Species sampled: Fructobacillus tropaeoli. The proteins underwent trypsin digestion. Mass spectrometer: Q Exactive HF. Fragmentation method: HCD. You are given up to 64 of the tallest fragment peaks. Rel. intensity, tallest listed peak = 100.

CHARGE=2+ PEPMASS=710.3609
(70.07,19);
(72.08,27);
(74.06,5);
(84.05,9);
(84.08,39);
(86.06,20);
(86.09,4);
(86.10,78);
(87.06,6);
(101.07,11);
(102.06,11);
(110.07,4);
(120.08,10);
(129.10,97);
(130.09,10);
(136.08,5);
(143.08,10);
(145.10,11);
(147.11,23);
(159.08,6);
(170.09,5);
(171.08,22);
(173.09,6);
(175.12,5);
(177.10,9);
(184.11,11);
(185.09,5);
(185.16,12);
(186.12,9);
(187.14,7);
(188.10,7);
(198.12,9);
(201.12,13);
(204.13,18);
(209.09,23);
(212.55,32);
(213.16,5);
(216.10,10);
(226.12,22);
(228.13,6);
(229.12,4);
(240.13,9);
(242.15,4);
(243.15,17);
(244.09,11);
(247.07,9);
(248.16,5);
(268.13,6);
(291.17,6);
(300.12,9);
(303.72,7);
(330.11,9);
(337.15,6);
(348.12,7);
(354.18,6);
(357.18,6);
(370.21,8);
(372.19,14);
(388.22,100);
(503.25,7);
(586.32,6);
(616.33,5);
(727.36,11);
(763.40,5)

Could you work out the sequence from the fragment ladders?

Precursor neutral mass is 1418.707 Da (m/z 710.3609, charge state 2+).

Stepping through the y ions from the C-terminus, beginning from water plus a proton (19.018):
y1 147.11: +128.09 = K
y2 204.13: +57.02 = G
y3 291.17: +87.04 = S
y4 388.22: +97.05 = P
y5 503.25: +115.03 = D
y6 616.33: +113.08 = L/I
y7 763.40: +147.07 = F
How far from the last y ion to MH+? 656.31 = a gap that this step does not resolve

b-ion ladder, read starting at the N-terminus, from a single proton (1.007):
b2 243.15: +242.14 = a gap (could be E + L/I, or K + N, in either order)
b3 372.19: +129.04 = E

Given the precursor mass, the b ion at 372.19 and the y ion at 763.40 break bonds that are 285.13 apart: a gap (could be E + R, or V + W, in either order)

These singly charged ions give only part of the sequence: (242.14 Da)E(285.13 Da)FLDPSGK. L is written for L/I.

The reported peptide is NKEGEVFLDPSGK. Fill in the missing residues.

NK weighs 242.138, for the gap of 242.14.
GEV weighs 285.132, for the gap of 285.13.
The peptide's calculated mass is 1418.704 Da.

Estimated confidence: very strong
Assigned peaks:
- 70.07: immonium P
- 72.08: immonium V
- 84.05: immonium E-H2O
- 84.08: immonium K-NH3
- 86.10: immonium L/I
- 87.06: a1+
- 102.06: immonium E
- 120.08: immonium F
- 129.10: y1-H2O+
- 130.09: y1-NH3+
- 147.11: y1+
- 185.09: int. PS
- 186.12: y2-H2O+
- 201.12: int. EV-CO
- 204.13: y2+
- 226.12: b2-NH3+
- 229.12: int. EV
- 243.15: b2+
- 291.17: y3+
- 300.12: int. DPS
- 354.18: b3-H2O+
- 370.21: y4-H2O+
- 372.19: b3+
- 388.22: y4+
- 503.25: y5+
- 616.33: y6+
- 763.40: y7+